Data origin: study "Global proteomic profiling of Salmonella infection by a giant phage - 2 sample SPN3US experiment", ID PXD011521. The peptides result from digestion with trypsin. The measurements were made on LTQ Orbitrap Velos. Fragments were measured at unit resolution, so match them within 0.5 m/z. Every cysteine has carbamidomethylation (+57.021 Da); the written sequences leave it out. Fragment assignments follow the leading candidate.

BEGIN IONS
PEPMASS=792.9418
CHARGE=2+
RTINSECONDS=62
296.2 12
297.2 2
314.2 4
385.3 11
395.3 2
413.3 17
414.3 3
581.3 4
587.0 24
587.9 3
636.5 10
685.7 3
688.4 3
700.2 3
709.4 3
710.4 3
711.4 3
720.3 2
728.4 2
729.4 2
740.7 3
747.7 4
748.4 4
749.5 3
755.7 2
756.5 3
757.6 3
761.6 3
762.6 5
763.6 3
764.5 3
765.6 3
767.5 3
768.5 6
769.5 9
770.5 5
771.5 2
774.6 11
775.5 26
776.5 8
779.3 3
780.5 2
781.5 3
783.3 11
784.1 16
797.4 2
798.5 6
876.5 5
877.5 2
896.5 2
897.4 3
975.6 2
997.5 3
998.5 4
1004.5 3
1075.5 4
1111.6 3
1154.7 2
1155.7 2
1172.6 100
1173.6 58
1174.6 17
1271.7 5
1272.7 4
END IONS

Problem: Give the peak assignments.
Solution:
  1172.6 y11
  1173.6 y11 iso1
  775.5 y7
  587.0 y11(2+)
  413.3 b4
  784.1 parent-18(2+)
  296.2 b3-18
  385.3 a4
  636.5 y12(2+)
  776.5 y7 iso1
  1271.7 y12
  876.5 y8
  314.2 b3
  581.3 b6
  1272.7 y12 iso1
  1075.5 y10
  414.3 b4 iso1
  709.4 b7
  688.4 y6
  897.4 b9
  1004.5 y9
  1154.7 y11-18
  877.5 y8 iso1
  395.3 b4-18

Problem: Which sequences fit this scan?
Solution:
  LTVVPAQTSAEEVLK | 99%

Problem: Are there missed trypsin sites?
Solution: No, none.

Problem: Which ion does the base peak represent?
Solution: The identity of the m/z 1172.6 peak is y11: the last 11 residues (PAQTSAEEVLK), charge 1+.